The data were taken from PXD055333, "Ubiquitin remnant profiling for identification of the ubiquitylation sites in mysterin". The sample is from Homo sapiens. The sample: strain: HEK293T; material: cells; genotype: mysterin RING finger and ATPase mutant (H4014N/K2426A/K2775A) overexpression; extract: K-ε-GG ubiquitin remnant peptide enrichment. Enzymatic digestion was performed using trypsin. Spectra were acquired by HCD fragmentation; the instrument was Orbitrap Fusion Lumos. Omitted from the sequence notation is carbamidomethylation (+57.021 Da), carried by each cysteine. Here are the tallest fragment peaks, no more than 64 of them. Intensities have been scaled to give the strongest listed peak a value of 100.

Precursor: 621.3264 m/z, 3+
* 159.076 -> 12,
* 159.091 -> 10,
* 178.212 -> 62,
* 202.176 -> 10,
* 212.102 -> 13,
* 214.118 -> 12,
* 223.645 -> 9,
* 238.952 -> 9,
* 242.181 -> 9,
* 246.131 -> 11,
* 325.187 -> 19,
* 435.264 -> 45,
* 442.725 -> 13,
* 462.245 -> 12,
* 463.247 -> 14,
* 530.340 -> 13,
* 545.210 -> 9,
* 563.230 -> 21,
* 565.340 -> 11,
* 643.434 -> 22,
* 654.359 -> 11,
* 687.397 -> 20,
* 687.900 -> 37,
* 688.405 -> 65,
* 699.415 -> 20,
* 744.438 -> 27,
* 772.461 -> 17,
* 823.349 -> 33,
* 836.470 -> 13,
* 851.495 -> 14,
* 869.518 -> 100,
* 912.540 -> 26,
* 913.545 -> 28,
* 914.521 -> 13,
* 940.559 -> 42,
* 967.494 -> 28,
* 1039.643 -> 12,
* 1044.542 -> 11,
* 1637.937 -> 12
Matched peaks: 530.340 y3 +LK(+114.04)R | 643.434 y4 +L | 772.461 y5 +E | 869.518 y6 +P | 435.264 y6(2+) | 940.559 y7 +A | 1039.643 y8 +V | 563.230 b5 | 823.349 b7 +PY | 851.495 y6-18 | 545.210 b5-18
Matches:
* MCGTLPYVAPELLK(+114.04)R | firm
PTMs: a diglycine remnant of ubiquitin on K14; Theoretical neutral mass: 1860.9590 Da; Precursor mass error: -0.9 ppm; Cleavages seen: 7 of 14; From protein: Serine/threonine-protein kinase Chk1 (CHEK1, O14757); Location: 167-181; Taxon: Homo sapiens; Precursor neutral mass: 1860.957 Da